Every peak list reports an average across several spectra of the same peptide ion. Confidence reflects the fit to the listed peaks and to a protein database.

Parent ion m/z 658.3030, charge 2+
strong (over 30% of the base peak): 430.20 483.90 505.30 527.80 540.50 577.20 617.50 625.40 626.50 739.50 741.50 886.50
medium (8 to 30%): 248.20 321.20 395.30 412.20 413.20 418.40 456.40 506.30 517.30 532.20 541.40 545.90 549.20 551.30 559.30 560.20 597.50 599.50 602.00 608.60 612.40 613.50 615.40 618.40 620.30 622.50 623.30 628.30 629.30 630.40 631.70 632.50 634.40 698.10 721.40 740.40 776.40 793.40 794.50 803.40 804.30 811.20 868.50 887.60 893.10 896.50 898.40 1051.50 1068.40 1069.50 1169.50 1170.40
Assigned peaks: {"248.20": "y2 +TK", "418.40": "y4 +GL", "505.30": "y5 +S", "739.50": "y7 +SF", "886.50": "y8 +F", "517.30": "y9^2 +M[+15.9949]", "545.90": "y10^2 +G", "430.20": "b4", "577.20": "b5 +F", "811.20": "b7 +SF", "898.40": "b8 +S", "1068.40": "b10 +GL", "1169.50": "b11 +T", "634.40": "y6-H2O", "721.40": "y7-H2O", "868.50": "y8-H2O", "412.20": "b4-H2O", "413.20": "b4-NH3", "559.30": "b5-H2O", "560.20": "b5-NH3", "793.40": "b7-H2O", "1051.50": "b10-NH3", "549.20": "a5", "506.30": "y5 13C", "740.40": "y7 13C", "794.50": "b7-H2O 13C", "887.60": "y8 13C", "1069.50": "b10 13C", "1170.40": "b11 13C"}
Peptide matches:
1. Q[-17.0265]NGM[+15.9949]FSFSGLTK - firm, 99%
Formula: C58H86N14O19S
Calculated monoisotopic mass: 1314.5914 Da
Share of listed intensity explained: 53%
Protein match: Aspartate aminotransferase (aspC, P00509)
Taxon: Escherichia coli

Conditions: The sample comes from Escherichia coli. The method of fragmentation was CID. The fragment scans are low resolution (about ±0.5 m/z).